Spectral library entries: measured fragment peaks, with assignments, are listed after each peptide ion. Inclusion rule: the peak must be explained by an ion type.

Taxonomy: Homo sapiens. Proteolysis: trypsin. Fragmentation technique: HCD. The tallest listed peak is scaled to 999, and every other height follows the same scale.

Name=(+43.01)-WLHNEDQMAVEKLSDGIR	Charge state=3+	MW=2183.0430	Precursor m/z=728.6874
# m/e,int,label
159.0915,268,Imm-W
171.1128,100,internal AV
173.1286,98,internal LS-CO
175.1187,383,y1
201.1233,118,internal LS
202.0976,173,a1
223.1546,87,internal LH-CO
230.0919,392,b1
244.0922,193,internal NE
251.1492,187,internal LH
252.1089,160,internal HN
345.2235,966,y3
359.1192,88,internal NED
381.1502,75,internal HNE
394.7348,143,y7++
419.6766,158,b6++
459.2555,161,y8++
460.2505,141,y4
480.2361,106,b3
483.7066,92,b7++
508.7926,77,y9++
547.2819,666,y5
609.8287,82,y11++
614.6313,143,y16+++
614.9666,236,y16+++ 13C
660.3662,999,y6
665.3435,88,y12-NH3++
788.4588,554,y7
795.8903,77,y14++
821.3224,115,b6-NH3
838.3456,218,b6
852.9157,233,y15++
900.4851,104,y8-NH3
912.9248,97,y16-NH3++
917.5020,917,y8
921.4362,236,y16++
949.3732,148,b7-NH3
966.4041,666,b7
1016.5695,494,y9
1087.6093,419,y10
1097.4445,154,b8
1168.4866,207,b9
1218.6422,137,y11
Conf.: almost certain, 99%

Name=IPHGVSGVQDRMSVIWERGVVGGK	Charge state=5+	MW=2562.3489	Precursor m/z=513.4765
# m/e,int,label
110.0713,135,Imm-H
129.1021,300,y1-H2O
130.0860,106,y1-NH3
147.1124,126,y1
159.0912,72,Imm-W
186.1232,52,y2-H2O
195.0872,75,internal HG
204.1337,92,y2
207.1240,69,internal PH-CO
235.1182,377,internal PH
261.1548,203,y3
292.1388,41,internal PHG
294.1561,41,internal HGV
336.7093,37,y7++
348.2024,41,b3
391.2086,66,internal PHGV
401.2317,71,y8++
405.2226,84,b4
476.2943,54,a5
494.2710,487,y9++
504.2941,55,b5
516.3149,37,y6
525.2914,85,y14+++
535.2615,88,internal PHGVSG
550.8130,210,y10++
563.6337,151,y15+++
606.3198,999,y16+++
620.3512,35,a7
630.3337,98,b7-H2O
639.3394,120,y17+++
643.8646,43,y12++
648.3444,277,b7
658.3499,195,y18+++
673.8336,53,b13-H2O++
682.8386,120,b13++
687.3599,297,y19+++
709.3837,37,y13++
732.3726,117,b14++
739.3887,473,y21+++
747.4109,50,b8
785.0780,75,y22+++
785.4077,120,y22+++ 13C
801.4540,40,y8
900.4630,43,y16-NH3++
987.5324,111,y9
1030.5327,80,y19++
Conf.: almost certain, 99%

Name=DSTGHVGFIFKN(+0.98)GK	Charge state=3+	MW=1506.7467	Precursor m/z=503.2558
# m/e,int,label
110.0716,287,Imm-H
120.0809,609,Imm-F
129.1024,999,y1-H2O
130.0867,56,y1-NH3
147.1128,236,y1
157.0967,192,internal VG
175.0713,559,a2
186.1234,70,y2-H2O
195.0874,179,internal GH
203.0656,186,b2
204.1343,538,y2
276.1701,106,internal FK
296.1363,80,internal TGH
297.6670,67,y5++
301.1479,53,y3-H2O
319.1602,543,y3
447.2540,169,y4
464.9130,101,y13+++
497.2537,164,p-H2O+++
498.1959,64,b5
505.7860,69,y9++
574.3200,61,y10++
574.8189,86,y10++ 13C
594.3273,379,y5
597.2568,54,b6
602.8275,66,y11++
603.3297,90,y11++ 13C
653.3397,270,y12++
801.3503,184,b8
911.4875,104,y8
1010.5692,152,y9
Conf.: almost certain, 99%

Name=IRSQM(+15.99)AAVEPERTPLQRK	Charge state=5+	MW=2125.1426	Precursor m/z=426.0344
# m/e,int,label
102.0541,114,Imm-E
129.1017,101,y1-H2O
130.0854,57,y1-NH3
147.1116,106,y1
242.1510,29,internal AAV
243.1446,111,b4++
253.1652,64,b2-NH3
270.1934,46,b2
308.1505,28,b5-NH3++
316.6615,147,b5++
352.1834,36,b6++
357.2234,56,b3
375.5539,186,y9+++
383.2044,26,internal PER
413.2337,438,p-CH4SO^5
413.4343,498,p-CH4SO^5 13C
413.6353,254,p-CH4SO^5 13C2
414.2480,33,y3-NH3
431.2699,111,y3
449.7846,47,y7++
485.2810,350,b4
514.3001,41,y8++
554.3116,62,y9-NH3++
562.8271,999,y9++
618.3459,81,y10-H2O++
627.3481,485,y10++
676.8818,315,y11++
712.4034,115,y12++
Conf.: almost certain, 99%

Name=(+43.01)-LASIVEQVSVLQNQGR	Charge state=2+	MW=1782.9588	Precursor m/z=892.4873
# m/e,int,label
101.0716,52,Imm-Q
129.1026,426,a1
157.0975,83,b1
175.1190,55,y1
185.1656,47,internal IV-CO
201.1233,55,internal SI
213.1594,52,internal IV
228.1350,317,b2
229.1183,52,internal VE
232.1407,51,y2
287.1713,45,a3
297.1563,861,b3-H2O
315.1668,404,b3
357.1777,170,internal VEQ
360.1974,46,y3
371.2303,58,internal ASIV
400.2563,62,a4
410.2402,931,b4-H2O
428.2510,616,b4
470.2632,59,internal IVEQ
474.2436,241,y4
527.3191,486,b5
602.2995,333,y5
656.3611,212,b6
715.3843,612,y6
814.4539,229,y7
883.4880,212,b8
901.4863,999,y8
1000.5552,354,y9
1128.6100,223,y10
1257.6541,422,y11
1356.7228,428,y12
Conf.: almost certain, 99%